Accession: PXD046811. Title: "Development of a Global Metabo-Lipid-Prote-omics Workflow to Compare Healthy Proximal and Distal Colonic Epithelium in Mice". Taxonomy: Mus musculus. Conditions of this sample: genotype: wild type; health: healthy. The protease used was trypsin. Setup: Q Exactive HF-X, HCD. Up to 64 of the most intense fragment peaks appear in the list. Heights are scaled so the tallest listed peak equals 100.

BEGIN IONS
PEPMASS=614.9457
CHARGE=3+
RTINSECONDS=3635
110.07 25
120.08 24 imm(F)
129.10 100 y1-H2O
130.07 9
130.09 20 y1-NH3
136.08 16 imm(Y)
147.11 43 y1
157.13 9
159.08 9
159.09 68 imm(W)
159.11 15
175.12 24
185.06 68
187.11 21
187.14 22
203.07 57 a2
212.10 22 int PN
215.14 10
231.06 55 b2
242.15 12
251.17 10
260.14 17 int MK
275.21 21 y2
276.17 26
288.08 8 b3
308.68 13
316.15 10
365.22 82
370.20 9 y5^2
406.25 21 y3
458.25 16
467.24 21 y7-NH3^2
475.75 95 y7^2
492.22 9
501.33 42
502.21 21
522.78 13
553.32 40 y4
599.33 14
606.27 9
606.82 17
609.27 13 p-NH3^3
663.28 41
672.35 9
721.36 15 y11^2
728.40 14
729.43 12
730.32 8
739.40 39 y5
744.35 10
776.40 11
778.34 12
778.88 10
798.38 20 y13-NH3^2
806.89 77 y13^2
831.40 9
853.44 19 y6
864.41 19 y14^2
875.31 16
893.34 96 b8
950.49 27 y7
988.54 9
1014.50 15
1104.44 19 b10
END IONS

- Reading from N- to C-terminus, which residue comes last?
  Residue: lysine (K).

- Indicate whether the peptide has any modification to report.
  Yes, report deamidation on N1.

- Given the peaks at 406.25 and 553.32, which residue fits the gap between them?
  Between the peaks lies a gap of 147.07, matching phenylalanine (F), for which the residue mass is 147.07.

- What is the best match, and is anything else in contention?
    N[Deamidated]DGNYRGDPNWFMKK	0.99

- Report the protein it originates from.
  Transgelin (Tagln, P37804), residues 141 to 155.

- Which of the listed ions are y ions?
  y1, y2, y3, y4, y5, y6, y7, y11, y13 and y14.